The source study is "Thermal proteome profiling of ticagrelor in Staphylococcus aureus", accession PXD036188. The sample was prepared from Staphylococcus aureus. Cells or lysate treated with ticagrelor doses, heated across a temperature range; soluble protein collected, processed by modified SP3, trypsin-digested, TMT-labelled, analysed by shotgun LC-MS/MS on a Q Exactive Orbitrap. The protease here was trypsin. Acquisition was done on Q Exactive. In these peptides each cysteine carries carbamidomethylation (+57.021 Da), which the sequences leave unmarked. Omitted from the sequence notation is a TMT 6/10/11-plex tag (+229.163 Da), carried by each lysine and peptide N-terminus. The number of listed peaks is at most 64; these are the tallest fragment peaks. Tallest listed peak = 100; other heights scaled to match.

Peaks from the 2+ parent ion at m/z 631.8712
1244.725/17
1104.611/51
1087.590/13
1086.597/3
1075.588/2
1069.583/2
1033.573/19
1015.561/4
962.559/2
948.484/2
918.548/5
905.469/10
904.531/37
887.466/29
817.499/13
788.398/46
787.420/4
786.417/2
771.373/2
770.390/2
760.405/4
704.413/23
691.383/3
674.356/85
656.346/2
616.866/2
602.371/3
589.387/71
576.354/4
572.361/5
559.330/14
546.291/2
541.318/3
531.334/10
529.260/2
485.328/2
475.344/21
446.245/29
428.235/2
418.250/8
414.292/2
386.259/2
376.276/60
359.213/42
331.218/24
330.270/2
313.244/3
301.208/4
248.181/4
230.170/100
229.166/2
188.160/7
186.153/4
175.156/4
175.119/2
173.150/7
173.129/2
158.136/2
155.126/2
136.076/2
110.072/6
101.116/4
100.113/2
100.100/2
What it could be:
1. ESLDNVK (firm, 99%)
Calculated monoisotopic mass: 1261.7284 Da; Bonds covered: 6 of 6; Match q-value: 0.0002; Residues whose order the peaks leave open: none
Fragment matches:
1244.725/17 = unknown
1104.611/51 = unknown
1087.590/13 = unknown
1086.597/3 = unknown
1075.588/2 = unknown
1069.583/2 = unknown
1033.573/19 = unknown
1015.561/4 = unknown
962.559/2 = unknown
948.484/2 = unknown
918.548/5 = unknown
905.469/10 = unknown
904.531/37 = y6+
887.466/29 = b6+
817.499/13 = y5+
788.398/46 = b5+
787.420/4 = unknown
786.417/2 = unknown
771.373/2 = b5-NH3+
770.390/2 = b5-H2O+
760.405/4 = a5+
704.413/23 = y4+
691.383/3 = unknown
674.356/85 = b4+
656.346/2 = b4-H2O+
616.866/2 = unknown
602.371/3 = unknown
589.387/71 = y3+
576.354/4 = unknown
572.361/5 = y3-NH3+
559.330/14 = b3+
546.291/2 = unknown
541.318/3 = b3-H2O+
531.334/10 = a3+
529.260/2 = unknown
485.328/2 = unknown
475.344/21 = y2+
446.245/29 = b2+
428.235/2 = b2-H2O+
418.250/8 = a2+
414.292/2 = unknown
386.259/2 = unknown
376.276/60 = y1+
359.213/42 = b1+
331.218/24 = a1+
330.270/2 = unknown
313.244/3 = unknown
301.208/4 = unknown
248.181/4 = unknown
230.170/100 = cleaved tag
229.166/2 = unknown
188.160/7 = unknown
186.153/4 = unknown
175.156/4 = unknown
175.119/2 = unknown
173.150/7 = unknown
173.129/2 = unknown
158.136/2 = unknown
155.126/2 = unknown
136.076/2 = unknown
110.072/6 = unknown
101.116/4 = unknown
100.113/2 = unknown
100.100/2 = unknown